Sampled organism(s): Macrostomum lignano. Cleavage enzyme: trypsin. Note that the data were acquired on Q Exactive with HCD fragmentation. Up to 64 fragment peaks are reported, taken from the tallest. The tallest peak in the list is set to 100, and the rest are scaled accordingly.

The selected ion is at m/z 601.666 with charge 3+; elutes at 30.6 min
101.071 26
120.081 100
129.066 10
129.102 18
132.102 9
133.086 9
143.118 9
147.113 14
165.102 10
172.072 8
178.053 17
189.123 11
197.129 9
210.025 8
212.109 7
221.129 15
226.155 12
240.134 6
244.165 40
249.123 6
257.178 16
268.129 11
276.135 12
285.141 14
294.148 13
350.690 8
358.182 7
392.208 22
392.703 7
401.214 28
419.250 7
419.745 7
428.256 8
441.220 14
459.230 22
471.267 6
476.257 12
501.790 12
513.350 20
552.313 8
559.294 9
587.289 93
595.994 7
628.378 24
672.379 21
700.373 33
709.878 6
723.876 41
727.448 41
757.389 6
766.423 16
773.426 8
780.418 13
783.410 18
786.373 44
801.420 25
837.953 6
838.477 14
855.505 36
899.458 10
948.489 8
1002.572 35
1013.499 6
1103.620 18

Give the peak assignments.
101.071 is imm Q, 120.081 is imm F, 129.102 is y1-18, 147.113 is y1, 221.129 is int. TF-28, 226.155 is y2-18, 244.165 is y2, 249.123 is int. TF, 257.178 is y4^2+, 276.135 is int. FQ, 285.141 is b6-18^2+, 294.148 is b6^2+, 350.690 is b7^2+, 358.182 is b4, 392.208 is b8-18^2+, 392.703 is b8-17^2+, 401.214 is b8^2+, 419.250 is y7-18^2+, 419.745 is y7-17^2+, 428.256 is y7^2+, 441.220 is b5-18, 459.230 is b5, 501.790 is y8^2+, 513.350 is y4, 552.313 is y9^2+, 559.294 is a6, 587.289 is b6, 595.994 is precursor-17^3+, 628.378 is y5, 672.379 is a7, 700.373 is b7, 723.876 is b13^2+, 727.448 is y6, 773.426 is a8, 780.418 is b14^2+, 783.410 is b8-18, 801.420 is b8, 838.477 is y7-17, 855.505 is y7, 948.489 is b9, 1002.572 is y8, 1103.620 is y9

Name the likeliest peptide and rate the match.
#1 RGGSTQLTFQVDRLPK, probability 99%

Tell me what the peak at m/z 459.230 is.
Identity of m/z 459.230: b5 - the first 5 residues (RGGST), charge 1+.

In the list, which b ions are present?
b4, b5, b6, b7, b8, b9, b13 and b14.